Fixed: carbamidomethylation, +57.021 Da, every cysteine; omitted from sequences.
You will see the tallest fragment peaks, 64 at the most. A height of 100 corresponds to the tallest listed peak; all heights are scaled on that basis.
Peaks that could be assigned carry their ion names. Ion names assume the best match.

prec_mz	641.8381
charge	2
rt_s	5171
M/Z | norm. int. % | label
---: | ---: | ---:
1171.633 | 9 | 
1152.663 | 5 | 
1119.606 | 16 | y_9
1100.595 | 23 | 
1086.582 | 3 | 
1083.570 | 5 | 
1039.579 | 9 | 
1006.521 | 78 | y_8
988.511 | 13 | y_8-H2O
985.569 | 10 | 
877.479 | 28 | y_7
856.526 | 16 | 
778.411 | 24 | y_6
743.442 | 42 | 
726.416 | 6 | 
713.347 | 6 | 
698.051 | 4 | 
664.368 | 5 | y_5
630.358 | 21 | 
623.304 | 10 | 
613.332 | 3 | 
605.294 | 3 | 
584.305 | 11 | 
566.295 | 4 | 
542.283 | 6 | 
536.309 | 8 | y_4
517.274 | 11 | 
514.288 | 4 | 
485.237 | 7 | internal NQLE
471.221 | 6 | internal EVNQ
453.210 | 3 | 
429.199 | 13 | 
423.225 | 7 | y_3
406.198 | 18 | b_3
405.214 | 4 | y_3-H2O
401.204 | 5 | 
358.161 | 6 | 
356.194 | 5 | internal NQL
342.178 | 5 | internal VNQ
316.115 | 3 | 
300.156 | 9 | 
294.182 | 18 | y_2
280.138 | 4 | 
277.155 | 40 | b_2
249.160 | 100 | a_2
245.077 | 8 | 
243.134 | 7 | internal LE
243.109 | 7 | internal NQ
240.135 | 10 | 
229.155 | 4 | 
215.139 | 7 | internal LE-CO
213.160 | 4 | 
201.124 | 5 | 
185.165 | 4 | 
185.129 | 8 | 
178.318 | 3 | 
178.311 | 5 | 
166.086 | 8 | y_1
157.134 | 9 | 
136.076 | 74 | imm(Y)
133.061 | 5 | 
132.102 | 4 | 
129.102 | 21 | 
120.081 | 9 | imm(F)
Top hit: YLEVNQLEKF - secure, 99%
Modifications: none | Formula: C60H91N13O18 | Calculated monoisotopic mass: 1281.6605 Da | Share of listed intensity explained: 59% | Bond coverage: 9 of 9 | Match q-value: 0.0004 | Protein match: Lumican (LUM, P51884) | Protein positions: 280-289 | Order not shown by the fragments: none

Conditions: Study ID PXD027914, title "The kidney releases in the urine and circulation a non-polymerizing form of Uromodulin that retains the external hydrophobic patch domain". The specimen is from Homo sapiens. The proteins had been digested by chymotrypsin. Dissociation method: HCD.